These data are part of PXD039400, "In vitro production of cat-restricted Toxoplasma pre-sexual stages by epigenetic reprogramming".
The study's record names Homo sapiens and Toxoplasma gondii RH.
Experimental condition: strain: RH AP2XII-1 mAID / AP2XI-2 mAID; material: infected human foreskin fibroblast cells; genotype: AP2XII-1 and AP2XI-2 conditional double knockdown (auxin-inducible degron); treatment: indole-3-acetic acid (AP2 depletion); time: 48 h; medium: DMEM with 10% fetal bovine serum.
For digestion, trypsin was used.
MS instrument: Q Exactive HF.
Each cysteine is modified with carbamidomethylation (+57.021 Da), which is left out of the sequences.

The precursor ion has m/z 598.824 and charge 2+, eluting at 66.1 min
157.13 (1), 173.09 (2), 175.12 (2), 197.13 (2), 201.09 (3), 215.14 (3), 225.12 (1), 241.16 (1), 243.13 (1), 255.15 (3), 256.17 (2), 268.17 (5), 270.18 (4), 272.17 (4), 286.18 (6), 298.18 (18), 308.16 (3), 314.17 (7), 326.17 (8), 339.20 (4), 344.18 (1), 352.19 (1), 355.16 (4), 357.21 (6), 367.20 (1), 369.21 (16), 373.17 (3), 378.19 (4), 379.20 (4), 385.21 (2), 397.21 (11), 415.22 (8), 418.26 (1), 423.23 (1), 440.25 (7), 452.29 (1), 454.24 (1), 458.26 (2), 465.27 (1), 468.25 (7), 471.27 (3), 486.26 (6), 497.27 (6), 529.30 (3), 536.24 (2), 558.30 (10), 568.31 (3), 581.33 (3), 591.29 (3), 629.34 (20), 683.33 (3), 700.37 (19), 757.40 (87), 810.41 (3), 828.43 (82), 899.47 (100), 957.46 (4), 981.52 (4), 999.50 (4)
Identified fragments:
  175.12 y1
  255.15 y2-NH3
  256.17 AIA internal
  270.18 a3
  272.17 y2
  298.18 b3
  369.21 b4
  379.20 y8 2+
  440.25 b5
  471.27 y4
  497.27 b6
  558.30 y5
  568.31 b7
  629.34 y6
  700.37 y7
  757.40 y8
  828.43 y9
  899.47 y10
Proposed peptides:
* (ac)-AAIAAGAASQAPR (0.99)
PTMs: acetylation on the N-terminus; Elemental formula: C50H85N17O17; Theoretical neutral mass: 1195.6309 Da; Share of listed intensity explained: 74%; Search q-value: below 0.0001; Taxon: Toxoplasma gondii; Observed mass: 1195.633 Da; Order not shown by the fragments: A1-I3, Q10-A11